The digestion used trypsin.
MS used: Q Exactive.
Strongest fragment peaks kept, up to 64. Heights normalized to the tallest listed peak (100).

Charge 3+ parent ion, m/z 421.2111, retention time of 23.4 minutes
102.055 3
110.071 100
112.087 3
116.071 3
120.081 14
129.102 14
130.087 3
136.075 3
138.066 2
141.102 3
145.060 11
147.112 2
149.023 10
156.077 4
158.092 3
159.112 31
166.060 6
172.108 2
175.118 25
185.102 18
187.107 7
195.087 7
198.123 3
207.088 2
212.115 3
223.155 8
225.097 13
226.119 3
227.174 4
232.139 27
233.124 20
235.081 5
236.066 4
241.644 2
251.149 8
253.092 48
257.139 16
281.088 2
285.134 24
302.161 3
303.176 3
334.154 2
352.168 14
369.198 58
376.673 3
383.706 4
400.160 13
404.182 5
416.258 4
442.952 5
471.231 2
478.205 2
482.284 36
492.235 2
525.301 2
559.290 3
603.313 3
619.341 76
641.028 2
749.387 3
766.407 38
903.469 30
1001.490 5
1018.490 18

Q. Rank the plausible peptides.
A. GSVDHFHLHGR (prob. 99%)

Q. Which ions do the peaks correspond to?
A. Imm-H at 110.07 | Imm-R-NH3 at 112.09 | Imm-F at 120.08 | b2 at 145.06 | y1-NH3 at 158.09 | internal-SV-CO at 159.11 | y1 at 175.12 | y3++ at 185.10 | internal-SV at 187.11 | internal-HG at 195.09 | internal-HL-CO at 223.16 | internal-DH-CO at 225.10 | b3-H2O at 226.12 | y2 at 232.14 | y4++ at 241.64 | internal-HL at 251.15 | internal-DH at 253.09 | internal-HF-CO at 257.14 | internal-HF at 285.13 | y3-NH3 at 352.17 | y3 at 369.20 | y6++ at 383.71 | internal-DHF at 400.16 | b5-H2O at 478.21 | y4 at 482.28 | y5 at 619.34 | y6-NH3 at 749.39 | y6 at 766.41 | y7 at 903.47 | y8 at 1018.49

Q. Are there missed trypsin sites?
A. Zero missed sites.

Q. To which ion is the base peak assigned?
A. The peak at m/z 110.071 is Imm-H: the immonium ion of histidine.

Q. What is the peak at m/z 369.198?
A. The identity of the m/z 369.198 peak is y3: the last 3 residues (HGR), charge 1+.

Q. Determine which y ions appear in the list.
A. y1, y2, y3, y4, y5, y6, y7 and y8.